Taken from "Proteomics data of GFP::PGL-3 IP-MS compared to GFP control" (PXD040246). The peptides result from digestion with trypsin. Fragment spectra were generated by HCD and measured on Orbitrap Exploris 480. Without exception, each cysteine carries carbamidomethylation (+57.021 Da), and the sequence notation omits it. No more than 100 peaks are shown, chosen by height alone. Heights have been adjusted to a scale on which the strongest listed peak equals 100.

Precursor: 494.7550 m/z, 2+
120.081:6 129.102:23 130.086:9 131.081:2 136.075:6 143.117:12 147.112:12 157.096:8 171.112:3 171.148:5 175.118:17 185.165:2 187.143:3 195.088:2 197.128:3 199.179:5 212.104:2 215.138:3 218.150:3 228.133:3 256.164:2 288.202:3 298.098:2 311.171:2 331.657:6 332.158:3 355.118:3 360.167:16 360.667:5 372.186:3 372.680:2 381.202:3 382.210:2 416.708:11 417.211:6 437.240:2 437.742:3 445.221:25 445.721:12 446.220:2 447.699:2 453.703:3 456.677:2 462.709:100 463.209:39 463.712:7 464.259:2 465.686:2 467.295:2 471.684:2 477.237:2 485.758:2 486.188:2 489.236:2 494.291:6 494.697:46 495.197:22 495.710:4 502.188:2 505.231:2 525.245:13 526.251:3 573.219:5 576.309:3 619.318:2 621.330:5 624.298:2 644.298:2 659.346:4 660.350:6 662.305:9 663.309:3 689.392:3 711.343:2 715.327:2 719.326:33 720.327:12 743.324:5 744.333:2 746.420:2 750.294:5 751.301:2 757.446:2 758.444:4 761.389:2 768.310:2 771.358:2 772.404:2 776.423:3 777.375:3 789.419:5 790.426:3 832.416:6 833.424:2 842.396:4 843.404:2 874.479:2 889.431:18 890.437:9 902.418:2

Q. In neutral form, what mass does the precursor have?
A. By the relation M = (m/z − 1.00728) × 2, M is 987.495 Da.

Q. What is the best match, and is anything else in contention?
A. VGIGHCFAK
Reliability: firm, 99%
Other candidates: none found

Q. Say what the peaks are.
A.
- y_6, 719.326
- y_8++, 445.221
- a_2, 129.102
- y_8, 889.431
- y_6++, 360.167
- y_4, 525.245
- y_1, 147.112
- y_6 isotope, 720.327
- y_8++ isotope, 445.721
- internal GI-CO, 143.117
- y_7++, 416.708
- y_5, 662.305
- y_1-NH3, 130.086
- y_8 isotope, 890.437
- b_2, 157.096
- y_7, 832.416
- y_7++ isotope, 417.211
- F immonium, 120.081
- y_5++, 331.657
- y_6++ isotope, 360.667
- b_8, 842.396
- y_4 isotope, 526.251
- y_2, 218.150
- internal GI, 171.112
- internal GHC, 355.118
- y_5++ isotope, 332.158
- y_5 isotope, 663.309
- internal GIG, 228.133
- internal GHCF, 502.188
- b_5, 464.259
- b_8 isotope, 843.404
- y_7 isotope, 833.424
- b_7, 771.358
- y_8++ 2nd isotope, 446.220
- internal HC, 298.098
- internal GH, 195.088
- b_6, 624.298

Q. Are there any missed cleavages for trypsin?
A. Missed cleavages: none.

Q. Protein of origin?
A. RNA polymerase-associated protein CTR9 (ctr-9, Q03560), residues 216 to 224.